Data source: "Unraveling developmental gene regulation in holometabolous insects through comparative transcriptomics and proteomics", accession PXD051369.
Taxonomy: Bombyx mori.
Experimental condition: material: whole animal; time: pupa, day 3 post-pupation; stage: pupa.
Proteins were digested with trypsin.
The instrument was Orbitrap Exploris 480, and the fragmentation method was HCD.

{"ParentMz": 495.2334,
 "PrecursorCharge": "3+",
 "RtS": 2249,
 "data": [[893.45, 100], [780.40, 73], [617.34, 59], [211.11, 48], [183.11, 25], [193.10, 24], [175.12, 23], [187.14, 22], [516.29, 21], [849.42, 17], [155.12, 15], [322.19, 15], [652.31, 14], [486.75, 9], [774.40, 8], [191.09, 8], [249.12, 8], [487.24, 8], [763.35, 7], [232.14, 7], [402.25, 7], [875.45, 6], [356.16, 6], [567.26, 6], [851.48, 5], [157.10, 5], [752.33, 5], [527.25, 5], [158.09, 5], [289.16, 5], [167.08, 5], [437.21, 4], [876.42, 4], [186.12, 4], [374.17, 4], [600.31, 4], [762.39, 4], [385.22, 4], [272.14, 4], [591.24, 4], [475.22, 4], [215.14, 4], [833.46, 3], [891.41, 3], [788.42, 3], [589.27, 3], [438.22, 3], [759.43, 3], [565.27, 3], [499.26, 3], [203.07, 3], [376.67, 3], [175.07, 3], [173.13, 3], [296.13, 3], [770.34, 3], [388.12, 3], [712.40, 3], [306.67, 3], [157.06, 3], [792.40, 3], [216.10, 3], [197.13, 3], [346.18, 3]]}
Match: GKEEM(ox)LQSQDFR [secure, 99%]
Elemental formula: C61H98N18O23S | Monoisotopic mass: 1482.6773 Da | Bond coverage: 7 of 11 | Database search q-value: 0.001 | Measured neutral mass: 1482.678 Da | Stretches of unproven order: G1-K2, E3-M5, L6-Q7
Peak identities: y7 at 893.45; y1 at 175.12; y2 at 322.19; y5 at 652.31; y7-H2O at 875.45; b5-CH4SO at 527.25; y1-NH3 at 158.09; y3 at 437.21; y7-NH3 at 876.42; b2 at 186.12; b5 at 591.24; y7-H2O^2 at 438.22; y4 at 565.27; b5^2 at 296.13